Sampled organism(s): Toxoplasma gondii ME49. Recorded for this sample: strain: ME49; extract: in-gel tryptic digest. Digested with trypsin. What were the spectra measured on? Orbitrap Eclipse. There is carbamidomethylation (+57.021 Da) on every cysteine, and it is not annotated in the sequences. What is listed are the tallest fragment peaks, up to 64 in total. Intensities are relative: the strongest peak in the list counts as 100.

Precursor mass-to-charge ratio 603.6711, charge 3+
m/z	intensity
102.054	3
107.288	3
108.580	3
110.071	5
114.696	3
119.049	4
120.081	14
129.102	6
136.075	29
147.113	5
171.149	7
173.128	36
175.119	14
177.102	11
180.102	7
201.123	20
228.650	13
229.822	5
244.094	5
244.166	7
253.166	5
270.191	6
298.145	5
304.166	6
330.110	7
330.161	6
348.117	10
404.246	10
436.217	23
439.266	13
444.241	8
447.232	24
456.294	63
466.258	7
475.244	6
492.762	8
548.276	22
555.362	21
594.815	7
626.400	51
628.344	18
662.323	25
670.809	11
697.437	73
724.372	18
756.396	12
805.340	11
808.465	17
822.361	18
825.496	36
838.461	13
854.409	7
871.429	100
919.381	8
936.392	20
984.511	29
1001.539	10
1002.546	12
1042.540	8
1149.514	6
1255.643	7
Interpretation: LRQTEQDLQAAVPALR (almost certain)
Calculated monoisotopic mass: 1807.9904 Da
Error: +0.6 ppm
Intensity explained: 56%
Species: Toxoplasma gondii
Precursor neutral mass: 1807.991 Da
Fragment assignments:
175.119 y1
456.294 y4
228.650 y4++
555.362 y5
626.400 y6
697.437 y7
825.496 y8
270.191 b2
628.344 b5
756.396 b6
871.429 b7
436.217 b7++
984.511 b8
492.762 b8++
439.266 y4-NH3
808.465 y8-NH3
253.166 b2-NH3
854.409 b7-NH3
548.276 b9-NH3++
244.094 int(QD)
102.054 imm. E